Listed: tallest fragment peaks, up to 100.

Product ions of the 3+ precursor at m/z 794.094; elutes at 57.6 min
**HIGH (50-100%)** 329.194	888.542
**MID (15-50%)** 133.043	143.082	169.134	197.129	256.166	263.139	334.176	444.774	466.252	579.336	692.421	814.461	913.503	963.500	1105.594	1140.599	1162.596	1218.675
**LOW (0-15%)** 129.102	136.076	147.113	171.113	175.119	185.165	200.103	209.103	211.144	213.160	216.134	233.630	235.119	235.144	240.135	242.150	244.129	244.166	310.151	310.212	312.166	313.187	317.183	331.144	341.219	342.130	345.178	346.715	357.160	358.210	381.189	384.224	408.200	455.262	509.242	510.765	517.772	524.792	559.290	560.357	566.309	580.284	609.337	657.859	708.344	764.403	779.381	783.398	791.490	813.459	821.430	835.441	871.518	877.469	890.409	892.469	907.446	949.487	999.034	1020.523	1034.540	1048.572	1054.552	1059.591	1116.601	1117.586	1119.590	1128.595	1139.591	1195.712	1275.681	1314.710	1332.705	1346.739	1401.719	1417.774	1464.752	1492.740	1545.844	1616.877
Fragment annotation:
| m/z | ion |
|---|---|
| 133.043 | imm C(cam) |
| 143.082 | b1 |
| 169.134 | internal-PV-CO |
| 171.113 | internal-LG |
| 175.119 | y1 |
| 185.165 | internal-VI-CO |
| 197.129 | internal-PV |
| 200.103 | internal-QA |
| 209.103 | internal-AH |
| 213.160 | internal-VI |
| 233.630 | y4++ |
| 235.119 | internal-HP |
| 242.150 | internal-LQ |
| 244.129 | internal-ATA |
| 256.166 | b2 |
| 310.151 | internal-TAH |
| 310.212 | internal-PVI |
| 312.166 | y3-NH3 |
| 313.187 | internal-LQA |
| 329.194 | y3 |
| 331.144 | internal-LGC[Carbamidomethyl] |
| 346.715 | y6++ |
| 357.160 | internal-C[Carbamidomethyl]PV |
| 381.189 | internal-ATAH |
| 384.224 | b3 |
| 408.200 | internal-AHAQ |
| 444.774 | y8++ |
| 455.262 | b4 |
| 466.252 | y4 |
| 517.772 | b10++ |
| 524.792 | y9++ |
| 560.357 | internal-PVIIH |
| 579.336 | y5 |
| 609.337 | b6-H2O |
| 692.421 | y6 |
| 764.403 | b7 |
| 791.490 | y7 |
| 835.441 | b8 |
| 871.518 | y8-NH3 |
| 877.469 | y16++ |
| 888.542 | y8 |
| 892.469 | b17-H2O++ |
| 963.500 | b9 |
| 999.034 | y19++ |
| 1034.540 | b10 |
| 1048.572 | y9 |
| 1054.552 | y20-NH3++ |
| 1105.594 | y10 |
| 1119.590 | y21++ |
| 1162.596 | b11 |
| 1218.675 | y11 |
| 1275.681 | b12 |
| 1332.705 | b13 |
| 1346.739 | y12 |
| 1417.774 | y13 |
| 1492.740 | b14 |
| 1545.844 | y14 |
| 1616.877 | y15 |
Peptide matches:
- [Carbamyl]-VLQATAHAQAQLGC[Carbamidomethyl]PVIIHPGR - 0.99
Monoisotopic mass: 2379.2594 Da; Protein: N-acetyltaurine hydrolase (PTER, Q96BW5); Protein positions: 183-204; Taxon: Homo sapiens; Measured neutral mass: 2379.260 Da

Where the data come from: Sample from Homo sapiens. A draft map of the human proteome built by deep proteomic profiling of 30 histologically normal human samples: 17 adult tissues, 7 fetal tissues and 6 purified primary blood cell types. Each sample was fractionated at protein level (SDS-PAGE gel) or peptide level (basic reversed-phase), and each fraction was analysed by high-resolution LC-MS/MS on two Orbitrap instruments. Sample conditions: clinical group: histologically normal; time: adult; material: CD4+ T cells; extract: basic reversed-phase peptide fractionation; method: basic reversed-phase fractionation, LTQ Orbitrap Elite; fraction: 02. The proteins had been digested by trypsin. Fragmentation method: HCD.